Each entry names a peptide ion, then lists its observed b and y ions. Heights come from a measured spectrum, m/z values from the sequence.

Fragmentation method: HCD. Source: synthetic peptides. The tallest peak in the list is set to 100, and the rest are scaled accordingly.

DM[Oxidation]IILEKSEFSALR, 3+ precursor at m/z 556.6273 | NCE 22
175.119 1 y1
263.070 50 b2
288.203 1 y2
297.174 5 y5^2
359.240 2 y3
376.154 25 b3
430.233 1 b7^2
446.272 11 y4
469.259 8 y8^2
473.749 1 b8^2
489.238 12 b4
533.780 18 y9^2
538.271 8 b9^2
590.322 56 y10^2
593.341 19 y5
602.322 4 b5
611.805 1 b10^2
646.864 100 y11^2
703.406 100 y12^2
722.383 5 y6
731.364 5 b6
776.924 3 y13^2
809.415 6 y7
1075.534 4 b9

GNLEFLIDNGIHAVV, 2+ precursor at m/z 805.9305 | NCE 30
172.072 100 b2
285.156 66 b3
414.198 38 b4
425.251 66 y4
561.267 18 b5
595.356 12 y6
662.338 7 b12^2
674.351 24 b6
709.399 27 y7
787.435 8 b7
824.426 70 y8
937.510 72 y9
1050.594 50 y10
1197.663 65 y11

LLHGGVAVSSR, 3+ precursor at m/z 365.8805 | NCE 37
175.119 34 y1
262.151 14 y2
349.183 100 y3
364.234 15 b3
421.256 3 b4
448.251 29 y4
478.277 16 b5
519.289 10 y5
577.346 11 b6
648.383 4 b7
732.400 2 y8

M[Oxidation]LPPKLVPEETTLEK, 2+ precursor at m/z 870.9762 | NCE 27
147.113 4 y1
261.127 4 b2
276.155 2 y2
358.180 2 b3
389.239 1 y3
591.335 1 y5
626.336 1 b11^2
643.864 2 y11^2
692.390 3 y12^2
740.917 100 y13^2
795.480 5 b7
946.473 12 y8
1045.541 3 y9
1158.625 2 y10
1383.773 5 y12
1480.826 8 y13

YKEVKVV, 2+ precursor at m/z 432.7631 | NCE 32
118.086 81 y1
217.155 54 y2
292.166 90 b2
324.689 22 b5^2
345.250 93 y3
351.231 100 y6^2
374.224 71 b6^2
421.208 90 b3
444.318 40 y4
520.277 76 b4
573.361 99 y5
648.372 46 b5
701.456 79 y6
747.440 28 b6